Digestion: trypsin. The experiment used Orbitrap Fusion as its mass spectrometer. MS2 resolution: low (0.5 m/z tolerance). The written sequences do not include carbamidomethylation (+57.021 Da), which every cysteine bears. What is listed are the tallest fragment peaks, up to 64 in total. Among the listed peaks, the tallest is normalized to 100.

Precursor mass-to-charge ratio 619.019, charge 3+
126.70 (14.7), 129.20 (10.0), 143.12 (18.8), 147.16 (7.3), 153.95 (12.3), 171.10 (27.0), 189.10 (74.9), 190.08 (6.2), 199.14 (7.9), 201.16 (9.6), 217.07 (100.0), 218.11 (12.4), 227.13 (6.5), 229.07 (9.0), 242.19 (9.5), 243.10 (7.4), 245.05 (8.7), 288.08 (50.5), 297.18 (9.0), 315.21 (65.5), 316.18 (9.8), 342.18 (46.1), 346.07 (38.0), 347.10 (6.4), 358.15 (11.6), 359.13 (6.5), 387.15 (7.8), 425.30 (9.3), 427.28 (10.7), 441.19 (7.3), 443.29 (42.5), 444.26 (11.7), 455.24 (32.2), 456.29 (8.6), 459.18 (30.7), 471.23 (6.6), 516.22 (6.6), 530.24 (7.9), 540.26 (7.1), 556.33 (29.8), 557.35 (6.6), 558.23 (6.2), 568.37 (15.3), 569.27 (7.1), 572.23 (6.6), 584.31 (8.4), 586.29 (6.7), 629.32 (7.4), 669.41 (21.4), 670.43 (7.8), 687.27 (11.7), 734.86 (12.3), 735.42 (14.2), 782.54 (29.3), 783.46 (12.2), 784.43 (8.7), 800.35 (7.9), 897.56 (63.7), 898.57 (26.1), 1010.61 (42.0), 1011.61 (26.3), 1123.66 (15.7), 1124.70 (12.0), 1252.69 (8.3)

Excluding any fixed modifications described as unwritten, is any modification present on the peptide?
None to report.

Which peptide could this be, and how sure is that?
* SEAVTDELIDLLLKPAK, high

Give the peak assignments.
{"147.16": "y1", "218.11": "y2", "315.21": "y3", "443.29": "y4", "556.33": "y5", "669.41": "y6", "782.54": "y7", "897.56": "y8", "1010.61": "y9", "1123.66": "y10", "1252.69": "y11", "735.42": "y13^2", "217.07": "b2", "288.08": "b3", "387.15": "b4", "201.16": "y2-NH3", "297.18": "y3-H2O", "425.30": "y4-H2O", "199.14": "b2-H2O", "189.10": "a2", "444.26": "y4 13C", "557.35": "y5 13C", "670.43": "y6 13C", "783.46": "y7 13C", "898.57": "y8 13C", "1011.61": "y9 13C", "1124.70": "y10 13C"}

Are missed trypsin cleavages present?
The peptide contains none.

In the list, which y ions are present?
y1, y2, y3, y4, y5, y6, y7, y8, y9, y10, y11 and y13.

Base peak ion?
m/z 217.07 corresponds to b2, i.e. the first 2 residues (SE), charge 1+.

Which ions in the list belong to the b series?
b2, b3 and b4.